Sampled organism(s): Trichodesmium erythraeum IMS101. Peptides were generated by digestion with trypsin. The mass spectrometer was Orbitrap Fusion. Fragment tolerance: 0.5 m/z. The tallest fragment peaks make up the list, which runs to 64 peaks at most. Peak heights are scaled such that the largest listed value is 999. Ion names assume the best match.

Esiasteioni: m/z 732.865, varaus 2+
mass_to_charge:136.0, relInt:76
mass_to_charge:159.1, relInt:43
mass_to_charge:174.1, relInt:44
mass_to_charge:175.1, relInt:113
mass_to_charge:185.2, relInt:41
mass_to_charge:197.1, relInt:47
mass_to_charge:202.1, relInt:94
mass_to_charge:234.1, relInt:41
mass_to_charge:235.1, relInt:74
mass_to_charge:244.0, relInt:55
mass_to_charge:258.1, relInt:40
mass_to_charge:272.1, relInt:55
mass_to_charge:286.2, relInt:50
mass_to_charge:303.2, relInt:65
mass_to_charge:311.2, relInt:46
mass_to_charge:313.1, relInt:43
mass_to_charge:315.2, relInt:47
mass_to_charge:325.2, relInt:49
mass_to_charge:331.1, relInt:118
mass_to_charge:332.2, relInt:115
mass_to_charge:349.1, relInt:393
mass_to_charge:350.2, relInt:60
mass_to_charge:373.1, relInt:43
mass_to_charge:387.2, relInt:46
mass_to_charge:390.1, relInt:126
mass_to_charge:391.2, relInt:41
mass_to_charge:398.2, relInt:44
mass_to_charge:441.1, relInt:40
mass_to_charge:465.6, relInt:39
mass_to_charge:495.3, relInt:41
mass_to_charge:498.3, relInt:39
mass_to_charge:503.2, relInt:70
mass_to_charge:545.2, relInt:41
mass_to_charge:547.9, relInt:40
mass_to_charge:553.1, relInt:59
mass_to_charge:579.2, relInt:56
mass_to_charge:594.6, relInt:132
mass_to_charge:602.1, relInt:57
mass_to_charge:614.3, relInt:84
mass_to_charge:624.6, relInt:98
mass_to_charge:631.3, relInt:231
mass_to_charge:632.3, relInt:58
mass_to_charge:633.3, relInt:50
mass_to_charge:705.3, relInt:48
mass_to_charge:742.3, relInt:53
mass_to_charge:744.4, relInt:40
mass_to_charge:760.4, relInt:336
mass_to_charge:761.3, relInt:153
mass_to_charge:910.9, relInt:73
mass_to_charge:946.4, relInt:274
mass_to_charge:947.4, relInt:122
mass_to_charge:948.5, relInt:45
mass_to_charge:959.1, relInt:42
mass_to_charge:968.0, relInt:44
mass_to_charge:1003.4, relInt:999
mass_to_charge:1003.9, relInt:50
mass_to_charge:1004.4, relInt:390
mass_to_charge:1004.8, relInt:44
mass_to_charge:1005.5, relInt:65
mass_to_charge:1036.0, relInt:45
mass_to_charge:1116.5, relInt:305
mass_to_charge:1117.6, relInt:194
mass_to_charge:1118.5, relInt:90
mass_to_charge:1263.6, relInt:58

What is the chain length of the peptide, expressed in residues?
Peptide length = 12 residues.

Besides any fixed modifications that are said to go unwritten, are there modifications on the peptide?
No modifications to list.

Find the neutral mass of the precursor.
A neutral mass of 1463.715 Da follows from (m/z − 1.00728) × 2.

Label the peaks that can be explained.
159.1 (imm W) | 174.1 (a2) | 175.1 (y1) | 202.1 (b2) | 286.2 (y2-NH3) | 303.2 (y2) | 331.1 (b3-H2O) | 349.1 (b3) | 350.2 (b3 isotope) | 373.1 (y3-NH3) | 390.1 (y3) | 391.2 (y3 isotope) | 503.2 (y4) | 614.3 (y5-NH3) | 631.3 (y5) | 705.3 (b6) | 742.3 (y6-H2O) | 760.4 (y6) | 761.3 (y6 isotope) | 946.4 (y7) | 947.4 (y7 isotope) | 1003.4 (y8) | 1116.5 (y9) | 1117.6 (y9 isotope) | 1263.6 (y10)

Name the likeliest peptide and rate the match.
NSFLGWEQLSQR 99%